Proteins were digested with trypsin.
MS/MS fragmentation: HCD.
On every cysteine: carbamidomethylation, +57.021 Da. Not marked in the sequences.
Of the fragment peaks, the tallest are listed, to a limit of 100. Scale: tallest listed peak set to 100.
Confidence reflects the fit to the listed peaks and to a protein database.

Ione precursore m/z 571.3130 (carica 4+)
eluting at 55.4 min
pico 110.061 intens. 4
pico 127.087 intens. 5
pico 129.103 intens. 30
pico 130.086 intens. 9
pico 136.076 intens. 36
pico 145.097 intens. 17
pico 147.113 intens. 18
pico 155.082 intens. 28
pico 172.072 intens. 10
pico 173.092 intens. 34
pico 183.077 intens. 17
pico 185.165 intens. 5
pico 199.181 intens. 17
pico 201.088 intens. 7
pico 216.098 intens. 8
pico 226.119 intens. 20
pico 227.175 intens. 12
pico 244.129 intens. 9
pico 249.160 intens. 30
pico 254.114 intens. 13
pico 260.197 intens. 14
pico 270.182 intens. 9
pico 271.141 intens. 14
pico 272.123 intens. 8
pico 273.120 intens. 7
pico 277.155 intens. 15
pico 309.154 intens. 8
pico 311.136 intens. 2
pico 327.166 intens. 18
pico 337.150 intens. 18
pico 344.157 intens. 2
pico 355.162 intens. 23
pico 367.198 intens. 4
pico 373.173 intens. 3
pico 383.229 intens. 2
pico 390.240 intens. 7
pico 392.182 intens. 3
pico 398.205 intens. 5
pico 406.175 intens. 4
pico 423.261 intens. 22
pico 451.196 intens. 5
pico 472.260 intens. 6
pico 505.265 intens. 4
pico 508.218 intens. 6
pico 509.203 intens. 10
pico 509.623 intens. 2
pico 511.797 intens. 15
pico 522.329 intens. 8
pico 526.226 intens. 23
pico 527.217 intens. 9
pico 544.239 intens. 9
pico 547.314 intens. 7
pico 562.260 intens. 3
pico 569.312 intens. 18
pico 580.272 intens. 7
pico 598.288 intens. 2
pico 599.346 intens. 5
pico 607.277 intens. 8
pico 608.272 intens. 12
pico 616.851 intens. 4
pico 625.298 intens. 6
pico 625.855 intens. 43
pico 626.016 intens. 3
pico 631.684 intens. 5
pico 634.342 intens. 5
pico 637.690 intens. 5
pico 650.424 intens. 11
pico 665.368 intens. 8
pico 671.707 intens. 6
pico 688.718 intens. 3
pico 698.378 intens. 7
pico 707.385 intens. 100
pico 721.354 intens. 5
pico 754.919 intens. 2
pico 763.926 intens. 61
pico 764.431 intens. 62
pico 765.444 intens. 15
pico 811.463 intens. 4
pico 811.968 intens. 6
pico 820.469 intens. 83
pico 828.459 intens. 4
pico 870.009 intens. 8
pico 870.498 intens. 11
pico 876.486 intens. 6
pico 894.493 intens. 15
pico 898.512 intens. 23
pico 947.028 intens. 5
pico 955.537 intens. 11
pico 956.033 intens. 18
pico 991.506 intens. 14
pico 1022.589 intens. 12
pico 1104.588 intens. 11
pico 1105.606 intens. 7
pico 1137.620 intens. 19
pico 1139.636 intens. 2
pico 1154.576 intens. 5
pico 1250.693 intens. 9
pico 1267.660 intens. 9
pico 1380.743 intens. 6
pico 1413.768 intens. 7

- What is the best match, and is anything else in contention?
  EAATNGVLLYLDKEDKVYLK
Match probability: 99%

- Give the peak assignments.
  129.103 (y1-H2O), 130.086 (y1-NH3), 136.076 (imm. Y), 147.113 (y1), 172.072 (NG internal), 173.092 (a2), 183.077 (b2-H2O), 199.181 (LL-CO internal), 201.088 (b2), 216.098 (TN internal), 227.175 (LL internal), 244.129 (a3), 249.160 (LY-CO internal), 254.114 (b3-H2O), 260.197 (y2), 270.182 (GVL internal), 271.141 (NGV internal), 272.123 (b3), 273.120 (TNG internal), 277.155 (LY internal), 344.157 (ATNG internal), 355.162 (b4-H2O), 373.173 (b4), 383.229 (y6²⁺), 390.240 (LLY internal), 392.182 (YLD internal), 423.261 (y3), 505.265 (LYLD internal), 509.623 (y12³⁺), 511.797 (y8²⁺), 522.329 (y4), 526.226 (b6-H2O), 544.239 (b6), 547.314 (y13³⁺), 569.312 (y9²⁺), 599.346 (y15³⁺), 616.851 (y10-H2O²⁺), 625.298 (b7-H2O), 625.855 (y10²⁺), 650.424 (y5), 698.378 (y11-H2O²⁺), 707.385 (y11²⁺), 754.919 (y12-H2O²⁺), 763.926 (y12²⁺), 764.431 (y12²⁺ iso1), 765.444 (y6), 811.463 (y13-H2O²⁺), 811.968 (y13-H2O²⁺ iso1), 820.469 (y13²⁺), 870.009 (y14²⁺), 876.486 (y7-H2O), 894.493 (y7), 898.512 (y15²⁺), 947.028 (y16-NH3²⁺), 955.537 (y16²⁺), 956.033 (y16²⁺ iso1), 1022.589 (y8), 1137.620 (y9), 1250.693 (y10), 1413.768 (y11)

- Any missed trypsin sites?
  The enzyme failed to cut after K13 and K16, giving a count of 2.

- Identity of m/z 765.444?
  m/z 765.444: y6, the last 6 residues (DKVYLK), charge 1+.